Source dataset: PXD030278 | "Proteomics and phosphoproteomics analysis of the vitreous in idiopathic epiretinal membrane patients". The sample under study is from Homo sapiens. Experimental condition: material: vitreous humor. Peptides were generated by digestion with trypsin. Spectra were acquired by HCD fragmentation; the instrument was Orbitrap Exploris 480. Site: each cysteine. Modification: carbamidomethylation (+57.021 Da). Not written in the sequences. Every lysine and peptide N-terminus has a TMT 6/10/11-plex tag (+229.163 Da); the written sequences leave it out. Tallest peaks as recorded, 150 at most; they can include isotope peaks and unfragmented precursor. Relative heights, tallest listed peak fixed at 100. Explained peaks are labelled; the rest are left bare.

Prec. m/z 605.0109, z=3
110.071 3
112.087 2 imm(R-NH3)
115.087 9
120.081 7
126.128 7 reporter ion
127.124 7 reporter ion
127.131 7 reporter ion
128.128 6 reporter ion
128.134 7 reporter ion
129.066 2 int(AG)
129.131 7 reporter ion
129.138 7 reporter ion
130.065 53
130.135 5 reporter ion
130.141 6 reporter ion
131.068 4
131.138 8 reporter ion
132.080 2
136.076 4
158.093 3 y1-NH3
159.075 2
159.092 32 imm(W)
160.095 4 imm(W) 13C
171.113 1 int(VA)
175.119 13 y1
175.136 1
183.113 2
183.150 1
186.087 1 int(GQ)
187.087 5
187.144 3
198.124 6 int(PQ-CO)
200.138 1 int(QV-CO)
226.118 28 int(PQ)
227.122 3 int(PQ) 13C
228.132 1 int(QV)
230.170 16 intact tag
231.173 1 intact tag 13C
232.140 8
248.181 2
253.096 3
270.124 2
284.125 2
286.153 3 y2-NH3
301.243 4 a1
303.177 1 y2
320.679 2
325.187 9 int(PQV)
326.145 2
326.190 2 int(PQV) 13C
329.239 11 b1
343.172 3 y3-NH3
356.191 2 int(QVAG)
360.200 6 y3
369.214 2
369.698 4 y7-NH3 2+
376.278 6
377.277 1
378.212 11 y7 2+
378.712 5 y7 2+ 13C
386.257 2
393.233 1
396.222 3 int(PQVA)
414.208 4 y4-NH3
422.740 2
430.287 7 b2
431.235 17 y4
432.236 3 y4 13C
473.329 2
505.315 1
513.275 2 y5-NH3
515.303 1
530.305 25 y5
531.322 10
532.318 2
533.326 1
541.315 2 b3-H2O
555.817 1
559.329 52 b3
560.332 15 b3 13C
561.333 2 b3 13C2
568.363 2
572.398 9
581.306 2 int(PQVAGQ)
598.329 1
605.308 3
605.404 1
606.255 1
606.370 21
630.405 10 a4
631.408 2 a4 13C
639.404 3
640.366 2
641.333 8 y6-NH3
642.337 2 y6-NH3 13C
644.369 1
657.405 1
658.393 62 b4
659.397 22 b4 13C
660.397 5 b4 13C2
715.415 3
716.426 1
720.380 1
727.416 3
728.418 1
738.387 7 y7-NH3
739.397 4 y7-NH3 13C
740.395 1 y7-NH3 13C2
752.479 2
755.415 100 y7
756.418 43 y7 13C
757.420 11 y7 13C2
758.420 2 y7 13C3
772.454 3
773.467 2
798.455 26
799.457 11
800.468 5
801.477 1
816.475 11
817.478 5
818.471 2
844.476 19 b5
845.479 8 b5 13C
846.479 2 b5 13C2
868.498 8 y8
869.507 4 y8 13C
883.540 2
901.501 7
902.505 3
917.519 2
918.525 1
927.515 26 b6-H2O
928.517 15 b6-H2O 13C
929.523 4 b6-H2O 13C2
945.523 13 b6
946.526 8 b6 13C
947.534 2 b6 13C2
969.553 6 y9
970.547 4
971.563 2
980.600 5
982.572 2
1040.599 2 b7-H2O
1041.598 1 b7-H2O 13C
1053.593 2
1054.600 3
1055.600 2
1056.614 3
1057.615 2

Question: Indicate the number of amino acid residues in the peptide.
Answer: 14 residues.

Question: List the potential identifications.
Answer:
#1 VTEVWTLPQVAGQR (confidence 0.99)

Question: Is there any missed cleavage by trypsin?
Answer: No, none.

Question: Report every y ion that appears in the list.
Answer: y1, y2, y3, y4, y5, y7, y8 and y9.

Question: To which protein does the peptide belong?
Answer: Retinol-binding protein 3 (RBP3, P10745), residues 820 to 833.

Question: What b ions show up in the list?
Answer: b1, b2, b3, b4, b5 and b6.